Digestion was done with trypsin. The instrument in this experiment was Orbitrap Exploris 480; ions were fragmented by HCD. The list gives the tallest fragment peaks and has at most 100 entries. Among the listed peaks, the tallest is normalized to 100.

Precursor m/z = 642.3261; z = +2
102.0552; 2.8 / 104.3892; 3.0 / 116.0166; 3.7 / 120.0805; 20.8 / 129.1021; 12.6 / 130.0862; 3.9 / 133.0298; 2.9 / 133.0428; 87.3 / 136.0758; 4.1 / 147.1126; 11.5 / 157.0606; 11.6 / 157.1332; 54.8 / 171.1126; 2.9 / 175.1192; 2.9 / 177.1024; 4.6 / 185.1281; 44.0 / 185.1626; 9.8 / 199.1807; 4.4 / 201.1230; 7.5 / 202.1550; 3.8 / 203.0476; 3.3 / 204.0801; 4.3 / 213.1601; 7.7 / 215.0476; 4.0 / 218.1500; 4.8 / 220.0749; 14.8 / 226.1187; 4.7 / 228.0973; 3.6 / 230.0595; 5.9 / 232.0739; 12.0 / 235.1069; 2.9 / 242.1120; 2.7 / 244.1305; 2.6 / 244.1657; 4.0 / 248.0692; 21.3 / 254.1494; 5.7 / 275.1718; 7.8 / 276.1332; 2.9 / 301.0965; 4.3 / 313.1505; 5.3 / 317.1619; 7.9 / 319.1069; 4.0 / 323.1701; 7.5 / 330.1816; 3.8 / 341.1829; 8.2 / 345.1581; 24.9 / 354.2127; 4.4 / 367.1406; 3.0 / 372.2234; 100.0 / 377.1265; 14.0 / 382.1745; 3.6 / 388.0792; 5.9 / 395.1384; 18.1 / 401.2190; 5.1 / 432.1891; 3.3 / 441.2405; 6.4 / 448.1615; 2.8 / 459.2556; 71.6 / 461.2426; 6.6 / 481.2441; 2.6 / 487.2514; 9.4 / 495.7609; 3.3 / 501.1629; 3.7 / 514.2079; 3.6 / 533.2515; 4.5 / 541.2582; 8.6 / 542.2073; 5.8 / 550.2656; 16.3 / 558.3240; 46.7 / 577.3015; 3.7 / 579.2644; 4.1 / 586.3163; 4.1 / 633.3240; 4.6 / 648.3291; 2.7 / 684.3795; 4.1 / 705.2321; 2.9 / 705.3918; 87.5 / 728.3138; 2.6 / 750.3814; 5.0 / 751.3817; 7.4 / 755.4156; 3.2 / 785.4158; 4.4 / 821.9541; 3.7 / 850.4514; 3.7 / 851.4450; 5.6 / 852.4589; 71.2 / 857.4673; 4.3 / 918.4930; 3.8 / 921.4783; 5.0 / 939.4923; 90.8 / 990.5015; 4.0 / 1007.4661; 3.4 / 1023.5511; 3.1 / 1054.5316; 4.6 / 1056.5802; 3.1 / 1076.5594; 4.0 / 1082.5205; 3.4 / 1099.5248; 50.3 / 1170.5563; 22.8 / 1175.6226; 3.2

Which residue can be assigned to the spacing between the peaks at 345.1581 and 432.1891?
Measured gap 87.0310 versus residue mass 87.0320: a match to serine (S).

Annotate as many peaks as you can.
imm. F 120.0805 | y1-H2O 129.1021 | y1-NH3 130.0862 | imm. C(cam) 133.0428 | y1 147.1126 | a2 157.1332 | b2 185.1281 | y2-NH3 201.1230 | int. AC[Carbamidomethyl]-CO 204.0801 | y2 218.1500 | int. C[Carbamidomethyl]S-CO 220.0749 | int. PGA 226.1187 | int. C[Carbamidomethyl]S-H2O 230.0595 | int. AC[Carbamidomethyl] 232.0739 | int. SF 235.1069 | int. SPG 242.1120 | int. C[Carbamidomethyl]S 248.0692 | y3 275.1718 | int. AC[Carbamidomethyl]S-H2O 301.0965 | int. SPGA 313.1505 | a3 317.1619 | int. AC[Carbamidomethyl]S 319.1069 | int. VSPG 341.1829 | b3 345.1581 | y4-H2O 354.2127 | y4 372.2234 | int. C[Carbamidomethyl]SF-H2O 377.1265 | int. SFF 382.1745 | int. C[Carbamidomethyl]SF 395.1384 | b4 432.1891 | y5-H2O 441.2405 | y5 459.2556 | y9-H2O^2 461.2426 | int. SFFV 481.2441 | y10-H2O^2 541.2582 | int. C[Carbamidomethyl]SFF 542.2073 | y10^2 550.2656 | y6 558.3240 | b5 579.2644 | prec-H2O^2 633.3240 | y7 705.3918 | y8 852.4589 | y9-H2O 921.4783 | y9 939.4923 | y10 1099.5248 | y11 1170.5563

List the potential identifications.
LAC[Carbamidomethyl]SFFVSPGAK
Assignment confidence: near certain
Runners-up: none close

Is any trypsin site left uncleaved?
None present.

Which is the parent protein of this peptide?
Insulinase family protein (DWX27_02455, A0A412PKD0, Bacteroides intestinalis), residues 609 to 620; the same sequence is also encoded elsewhere (other genes: 3).